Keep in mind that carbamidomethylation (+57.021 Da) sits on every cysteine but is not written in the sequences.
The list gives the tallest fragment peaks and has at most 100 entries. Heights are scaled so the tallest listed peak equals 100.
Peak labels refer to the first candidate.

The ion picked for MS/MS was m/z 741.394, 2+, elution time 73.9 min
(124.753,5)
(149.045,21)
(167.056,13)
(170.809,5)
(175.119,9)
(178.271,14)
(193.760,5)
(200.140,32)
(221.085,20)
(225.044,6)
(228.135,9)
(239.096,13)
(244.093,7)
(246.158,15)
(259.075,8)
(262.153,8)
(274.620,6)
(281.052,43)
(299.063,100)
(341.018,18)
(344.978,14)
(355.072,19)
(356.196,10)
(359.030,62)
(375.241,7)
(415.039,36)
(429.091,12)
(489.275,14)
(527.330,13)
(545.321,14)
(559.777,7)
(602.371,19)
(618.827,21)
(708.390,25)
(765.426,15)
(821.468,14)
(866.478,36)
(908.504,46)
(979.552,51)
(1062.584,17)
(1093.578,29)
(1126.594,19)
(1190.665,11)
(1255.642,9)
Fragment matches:
- y1 +R, 175.119
- y2 +S, 262.153
- y3 +I, 375.241
- y4 +N, 489.275
- y5 +L, 602.371
- y6 +Y, 765.426
- y7 +T, 866.478
- y8 +L, 979.552
- y9 +M[+15.9949], 1126.594
- b2 +NL, 228.135
- b3 +Q, 356.196
- y10-H2O 2+, 618.827
- a2, 200.140
Matches: {"NLQM[+15.9949]LTYLNISR": "low", "NLQM[+15.9949]LTYLNLSR": "low"}
These differ only by I and L, which have the same mass.
Observed mass: 1480.773 Da
Another precursor seems to contribute: GSDQNASLYWLAR, charge 2, m/z 740.86; its peaks: y2 246.158, y4 545.321, y5 708.390, y6 821.468, y7 908.504, y9 1093.578

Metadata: Organism: Homo sapiens. Sample details: strain: RPMI8226; material: myeloma cell line immunoprecipitate; genotype: transfected with HA-EZH2 plasmid; treatment: anti-HA immunoprecipitation (bait HA-EZH2); extract: anti-HA immunoprecipitate, SDS-PAGE gel band, trypsin digest. The digest was prepared with trypsin. How were the spectra acquired? On LTQ Orbitrap, using HCD.